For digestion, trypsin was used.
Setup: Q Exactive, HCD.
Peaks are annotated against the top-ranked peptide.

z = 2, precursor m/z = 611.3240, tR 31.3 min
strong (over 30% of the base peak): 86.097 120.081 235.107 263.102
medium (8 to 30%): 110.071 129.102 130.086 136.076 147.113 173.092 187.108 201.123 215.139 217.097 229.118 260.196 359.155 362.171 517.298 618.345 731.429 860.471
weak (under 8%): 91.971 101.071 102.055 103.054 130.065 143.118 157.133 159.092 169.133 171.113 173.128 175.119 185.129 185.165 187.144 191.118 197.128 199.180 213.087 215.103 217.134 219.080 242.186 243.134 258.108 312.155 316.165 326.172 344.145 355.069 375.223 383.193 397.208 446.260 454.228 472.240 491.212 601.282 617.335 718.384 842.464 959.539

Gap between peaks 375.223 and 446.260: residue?
The match is alanine (A): gap 71.037, residue mass 71.037.

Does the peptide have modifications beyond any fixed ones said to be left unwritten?
None to report.

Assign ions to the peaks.
147.113 -> y1 +K; 260.196 -> y2 +L; 375.223 -> y3 +D; 446.260 -> y4 +A; 517.298 -> y5 +A; 618.345 -> y6 +T; 731.429 -> y7 +L; 959.539 -> y9 +ID; 263.102 -> b2 +FD; 491.212 -> b4 +ID; 129.102 -> y1-H2O; 130.086 -> y1-NH3; 242.186 -> y2-H2O; 235.107 -> a2; 173.092 -> int TA; 187.144 -> int LT-CO; 197.128 -> int LT-H2O; 201.123 -> int DI-CO; 215.139 -> int LT; 229.118 -> int DI; 258.108 -> int AAD; 344.145 -> int DID; 359.155 -> int TAAD; 86.097 -> Imm-L/I; 120.081 -> Imm-F

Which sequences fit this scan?
FDIDLTAADLK
Chance of being right: 99%

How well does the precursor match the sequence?
The expected m/z is 611.3217, making the error +3.7 ppm.

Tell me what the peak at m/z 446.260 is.
The ion y4 gives the peak at m/z 446.260; it corresponds to the last 4 residues (ADLK), charge 1+.

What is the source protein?
Pyruvate, phosphate dikinase (ppdK, A0A173UZ47, Roseburia intestinalis), residues 171 to 181 (not unique: other genes encoding it, 4).

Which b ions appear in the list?
b2 and b4.